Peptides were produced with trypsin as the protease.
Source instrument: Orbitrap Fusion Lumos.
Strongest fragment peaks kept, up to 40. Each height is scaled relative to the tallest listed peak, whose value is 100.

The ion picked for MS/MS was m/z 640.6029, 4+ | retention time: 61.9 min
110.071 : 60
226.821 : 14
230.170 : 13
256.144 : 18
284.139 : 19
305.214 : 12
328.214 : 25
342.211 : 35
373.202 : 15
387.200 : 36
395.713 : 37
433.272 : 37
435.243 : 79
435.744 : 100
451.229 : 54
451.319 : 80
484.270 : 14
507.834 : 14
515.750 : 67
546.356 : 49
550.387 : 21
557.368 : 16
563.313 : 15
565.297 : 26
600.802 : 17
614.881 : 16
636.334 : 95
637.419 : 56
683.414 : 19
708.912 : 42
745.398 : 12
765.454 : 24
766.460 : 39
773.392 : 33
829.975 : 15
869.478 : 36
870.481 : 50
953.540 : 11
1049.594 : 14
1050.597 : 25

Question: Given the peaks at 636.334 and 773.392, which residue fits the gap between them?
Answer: Gap 137.058: histidine (H), residue mass 137.059.

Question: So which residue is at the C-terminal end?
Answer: K, that is, lysine.

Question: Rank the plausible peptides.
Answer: [+304.2071]-EMAHQELGMDVMK[+304.2071]K[+304.2071] 99%

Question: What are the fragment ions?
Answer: 110.071: H immonium, 305.214: intact tag, 387.200: b4++, 451.229: b5++, 451.319: y1, 507.834: y3++, 515.750: b6++, 557.368: y4++, 565.297: b2, 600.802: b8++, 614.881: y5++, 636.334: b3, 708.912: y7++, 745.398: a4, 765.454: y8++, 773.392: b4, 829.975: y9++
Probable second peptide in the scan: [+304.2071]-QLHADPWESVK[+304.2071] (3+), giving 546.356: b2, 550.387: y2, 637.419: y3, 683.414: b3, 766.460: y4, 869.478: b5, 1049.594: y6